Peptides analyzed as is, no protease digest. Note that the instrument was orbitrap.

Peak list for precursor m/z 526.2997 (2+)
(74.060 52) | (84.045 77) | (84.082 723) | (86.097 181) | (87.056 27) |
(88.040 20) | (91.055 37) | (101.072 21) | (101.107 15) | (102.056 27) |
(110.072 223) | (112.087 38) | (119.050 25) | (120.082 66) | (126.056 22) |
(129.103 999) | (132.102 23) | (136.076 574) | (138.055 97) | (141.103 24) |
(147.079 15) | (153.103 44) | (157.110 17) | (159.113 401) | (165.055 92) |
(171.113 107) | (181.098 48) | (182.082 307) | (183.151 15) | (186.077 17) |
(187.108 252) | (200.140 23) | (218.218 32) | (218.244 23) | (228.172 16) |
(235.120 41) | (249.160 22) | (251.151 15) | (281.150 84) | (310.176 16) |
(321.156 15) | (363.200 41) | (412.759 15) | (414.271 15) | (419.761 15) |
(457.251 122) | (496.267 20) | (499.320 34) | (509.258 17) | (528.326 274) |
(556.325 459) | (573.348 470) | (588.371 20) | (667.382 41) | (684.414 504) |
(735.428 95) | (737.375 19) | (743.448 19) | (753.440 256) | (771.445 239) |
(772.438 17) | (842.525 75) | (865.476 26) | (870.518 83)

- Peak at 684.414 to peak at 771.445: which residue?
  The gap comes to 87.031. The residue that fits is serine (S), residue mass 87.032.

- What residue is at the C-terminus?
  Tyrosine, Y.

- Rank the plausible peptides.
  RVSNVKSVY, probability 99%

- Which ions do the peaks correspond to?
  182.082 -> y(1); 281.150 -> y(2); 457.251 -> b(4); 556.325 -> b(5); 684.414 -> b(6); 771.445 -> b(7); 870.518 -> b(8); 667.382 -> b(6)-NH3; 753.440 -> b(7)-H2O; 528.326 -> a(5); 743.448 -> a(7); 842.525 -> a(8); 414.271 -> internal VKSV; 84.082 -> K-NH3 immonium; 87.056 -> N immonium; 101.107 -> K immonium; 112.087 -> R-NH3 immonium; 136.076 -> Y immonium

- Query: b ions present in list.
  b4, b5, b6, b7 and b8.

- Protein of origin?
  DNA replication licensing factor MCM4 (MCM4, P33991), residues 404 to 412.

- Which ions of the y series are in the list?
  y1 and y2.